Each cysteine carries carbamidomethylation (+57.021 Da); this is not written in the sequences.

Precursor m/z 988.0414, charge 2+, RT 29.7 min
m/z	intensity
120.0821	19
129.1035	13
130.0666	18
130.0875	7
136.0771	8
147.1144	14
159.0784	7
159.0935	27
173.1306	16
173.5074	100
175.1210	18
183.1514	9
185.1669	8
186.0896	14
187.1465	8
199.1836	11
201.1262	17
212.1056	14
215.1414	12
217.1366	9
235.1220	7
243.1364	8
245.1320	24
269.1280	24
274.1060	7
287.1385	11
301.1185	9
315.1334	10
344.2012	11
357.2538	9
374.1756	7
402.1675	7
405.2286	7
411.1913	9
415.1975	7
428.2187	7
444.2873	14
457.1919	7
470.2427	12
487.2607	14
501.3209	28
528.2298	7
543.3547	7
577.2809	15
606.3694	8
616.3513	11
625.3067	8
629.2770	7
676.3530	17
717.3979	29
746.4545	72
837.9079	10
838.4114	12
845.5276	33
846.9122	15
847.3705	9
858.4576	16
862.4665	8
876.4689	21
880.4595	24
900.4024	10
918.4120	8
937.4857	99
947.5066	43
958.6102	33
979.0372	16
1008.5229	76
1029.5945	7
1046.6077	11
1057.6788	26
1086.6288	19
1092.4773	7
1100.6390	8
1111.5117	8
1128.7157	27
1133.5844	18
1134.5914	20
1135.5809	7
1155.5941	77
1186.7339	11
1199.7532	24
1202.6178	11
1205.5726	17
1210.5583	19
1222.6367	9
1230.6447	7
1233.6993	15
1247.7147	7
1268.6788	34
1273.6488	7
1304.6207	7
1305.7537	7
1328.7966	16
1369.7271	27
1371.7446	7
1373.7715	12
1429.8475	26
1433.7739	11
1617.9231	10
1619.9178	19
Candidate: AGASAGMTEAAVIVPFELIK
Probability: 0.99
Competing matches: none
Modifications: none; Formula: C89H147N21O27S; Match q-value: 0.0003
Explained peaks: 120.08 -> F immonium; 129.10 -> y1-H2O; 130.09 -> y1-NH3; 147.11 -> y1; 269.13 -> b4-H2O; 287.14 -> b4; 344.20 -> VPF internal; 374.18 -> PFE internal; 415.20 -> b6; 487.26 -> PFEL internal; 528.23 -> b7-H2O; 629.28 -> b8-H2O; 746.45 -> y6; 845.53 -> y7; 847.37 -> b10; 900.40 -> b11-H2O; 918.41 -> b11; 958.61 -> y8; 979.04 -> p-H2O(2+); 1057.68 -> y9; 1128.72 -> y10; 1199.75 -> y11; 1328.80 -> y12; 1429.85 -> y13; 1617.92 -> y15

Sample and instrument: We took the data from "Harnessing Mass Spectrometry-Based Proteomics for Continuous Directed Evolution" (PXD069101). Biological source: Saccharomyces cerevisiae. Recorded for this sample: method: nano C18 LC, Orbitrap Fusion DDA, label-free. Proteolytic enzyme: trypsin. Frag. method: HCD.